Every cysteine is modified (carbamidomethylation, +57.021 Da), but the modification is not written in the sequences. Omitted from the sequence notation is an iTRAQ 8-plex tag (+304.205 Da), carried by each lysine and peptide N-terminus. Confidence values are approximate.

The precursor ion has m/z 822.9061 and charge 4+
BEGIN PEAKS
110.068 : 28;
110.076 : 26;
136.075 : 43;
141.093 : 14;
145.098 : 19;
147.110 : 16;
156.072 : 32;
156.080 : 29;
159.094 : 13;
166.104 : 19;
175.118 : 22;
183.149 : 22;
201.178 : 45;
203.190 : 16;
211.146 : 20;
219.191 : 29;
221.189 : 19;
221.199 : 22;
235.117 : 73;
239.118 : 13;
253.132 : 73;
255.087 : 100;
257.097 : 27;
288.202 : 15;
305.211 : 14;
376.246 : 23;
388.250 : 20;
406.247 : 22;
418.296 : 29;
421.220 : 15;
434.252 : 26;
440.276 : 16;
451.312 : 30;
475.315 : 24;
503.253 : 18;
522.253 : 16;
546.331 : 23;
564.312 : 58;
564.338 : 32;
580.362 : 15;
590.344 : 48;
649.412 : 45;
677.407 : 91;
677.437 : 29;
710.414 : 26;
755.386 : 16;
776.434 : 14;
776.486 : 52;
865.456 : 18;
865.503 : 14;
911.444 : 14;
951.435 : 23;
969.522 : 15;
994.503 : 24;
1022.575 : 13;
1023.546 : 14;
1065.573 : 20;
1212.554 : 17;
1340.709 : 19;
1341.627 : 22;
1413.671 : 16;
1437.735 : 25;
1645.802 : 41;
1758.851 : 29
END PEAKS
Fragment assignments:
ion	m/z
y1 +K	451.312
y4 +TSA	710.414
y19(2+)	1212.554
b1 +A	376.246
b2 +V	475.315
b3 +D	590.344
b5 +FQ	865.456
b6 +E	994.503
y21-NH3(2+)	1341.627
immonium Y	136.075
whole tag	305.211
Candidate sequences: {"AVDFQEAQSYADDNSLLFMETSAK": "90%"}
Modifications: only the fixed ones
Elemental formula: C130[13C]14H222N34[15N]2O49S
Monoisotopic mass: 3287.6117 Da
Mass error: -5.0 ppm
Cleavages seen: 7 of 23
Taxon: Felis catus
Measured neutral mass: 3287.595 Da
Residues whose order the peaks leave open: F4-Q5, A7-E20, T21-A23

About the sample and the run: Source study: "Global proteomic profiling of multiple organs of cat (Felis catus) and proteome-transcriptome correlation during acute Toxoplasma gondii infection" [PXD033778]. The origin of the sample is Felis catus. Sample details: time: 7 days post-infection. Proteolytic enzyme: trypsin. MS instrument: TripleTOF 5600.